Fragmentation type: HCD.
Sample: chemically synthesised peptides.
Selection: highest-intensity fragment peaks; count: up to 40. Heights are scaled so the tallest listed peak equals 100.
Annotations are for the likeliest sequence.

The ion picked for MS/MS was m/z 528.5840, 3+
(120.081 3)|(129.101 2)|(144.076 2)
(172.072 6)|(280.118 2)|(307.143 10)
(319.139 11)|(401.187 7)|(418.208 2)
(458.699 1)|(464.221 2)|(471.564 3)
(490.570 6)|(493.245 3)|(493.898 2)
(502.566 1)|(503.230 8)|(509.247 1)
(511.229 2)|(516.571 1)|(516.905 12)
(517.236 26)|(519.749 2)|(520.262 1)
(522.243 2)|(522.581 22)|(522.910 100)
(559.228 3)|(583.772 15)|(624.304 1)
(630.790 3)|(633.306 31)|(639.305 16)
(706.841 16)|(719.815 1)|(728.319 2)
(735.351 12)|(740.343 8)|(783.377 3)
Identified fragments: y(2) = 307.14, y(4) = 559.23, y(4)++ = 280.12, y(6)++ = 401.19, y(7)++ = 458.70, y(9)++ = 583.77, y(10)++ = 633.31, y(11)++ = 706.84, y(11)+++ = 471.56, y(12)++ = 735.35, y(12)+++ = 490.57, b(2) = 172.07, b(3) = 319.14, b(4) = 418.21, b(7) = 783.38, b(11)++ = 639.31, y(1)-H2O = 129.10, y(10)-H2O++ = 624.30, b(11)-NH3++ = 630.79, a(2) = 144.08, p-H2O+++ = 522.58, p-NH3+++ = 522.91, F immonium = 120.08
Sequence: NGFVLHDNKHDC(cam)K 0.99
PTMs: carbamidomethylation on C12; Formula: C67H102N22O21S; Theoretical neutral mass: 1582.7311 Da; Error: -0.6 ppm; Explained intensity: 79%; Order not fixed by the main ion series: L5-H6, N8-K9, H10-D11, C12-K13